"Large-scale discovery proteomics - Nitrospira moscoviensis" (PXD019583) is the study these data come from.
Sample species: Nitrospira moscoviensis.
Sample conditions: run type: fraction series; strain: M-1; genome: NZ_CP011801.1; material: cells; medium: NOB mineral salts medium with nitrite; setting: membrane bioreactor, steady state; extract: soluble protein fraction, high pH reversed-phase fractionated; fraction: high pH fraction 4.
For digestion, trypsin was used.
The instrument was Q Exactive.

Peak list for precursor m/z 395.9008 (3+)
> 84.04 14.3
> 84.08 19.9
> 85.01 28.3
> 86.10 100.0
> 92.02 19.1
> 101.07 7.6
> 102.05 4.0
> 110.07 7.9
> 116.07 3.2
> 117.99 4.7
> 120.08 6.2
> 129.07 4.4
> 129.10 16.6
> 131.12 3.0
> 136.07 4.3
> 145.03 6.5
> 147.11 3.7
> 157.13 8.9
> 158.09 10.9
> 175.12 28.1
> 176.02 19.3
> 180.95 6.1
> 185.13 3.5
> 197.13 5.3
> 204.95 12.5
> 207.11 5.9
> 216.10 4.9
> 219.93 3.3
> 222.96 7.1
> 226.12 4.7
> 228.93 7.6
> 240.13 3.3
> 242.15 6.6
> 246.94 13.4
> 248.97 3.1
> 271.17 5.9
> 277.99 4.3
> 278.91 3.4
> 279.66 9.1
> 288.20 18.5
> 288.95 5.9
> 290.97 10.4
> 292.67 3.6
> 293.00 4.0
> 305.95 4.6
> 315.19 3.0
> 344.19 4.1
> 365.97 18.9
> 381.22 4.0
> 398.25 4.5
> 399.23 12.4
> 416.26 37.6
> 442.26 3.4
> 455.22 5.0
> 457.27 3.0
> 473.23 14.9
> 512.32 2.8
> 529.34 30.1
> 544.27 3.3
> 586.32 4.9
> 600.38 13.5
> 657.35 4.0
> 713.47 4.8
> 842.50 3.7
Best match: TNKEIALQLR
Conf.: high
Close rivals: none in contention
Modifications: none
Elemental formula: C51H92N16O16
Calculated mass: 1184.6877 Da
Matched intensity: 58%
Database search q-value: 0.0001
Species: Nitrospira moscoviensis
Measured neutral mass: 1184.681 Da
Residues whose order the peaks leave open: T1-N2
Identified fragments:
- y(1), 175.12
- y(2), 288.20
- y(3), 416.26
- y(4), 529.34
- y(5), 600.38
- y(6), 713.47
- y(7), 842.50
- b(2), 216.10
- b(3), 344.19
- b(4), 473.23
- b(5), 586.32
- b(6), 657.35
- y(1)-NH3, 158.09
- y(2)-NH3, 271.17
- y(3)-H2O, 398.25
- y(3)-NH3, 399.23
- y(4)-NH3, 512.32
- b(4)-H2O, 455.22
- int(IA-CO), 157.13
- int(IA), 185.13
- int(LQ), 242.15
- int(KEIA), 442.26
- immonium E-H2O, 84.04
- immonium K-NH3, 84.08
- immonium L/I, 86.10
- immonium Q, 101.07
- immonium E, 102.05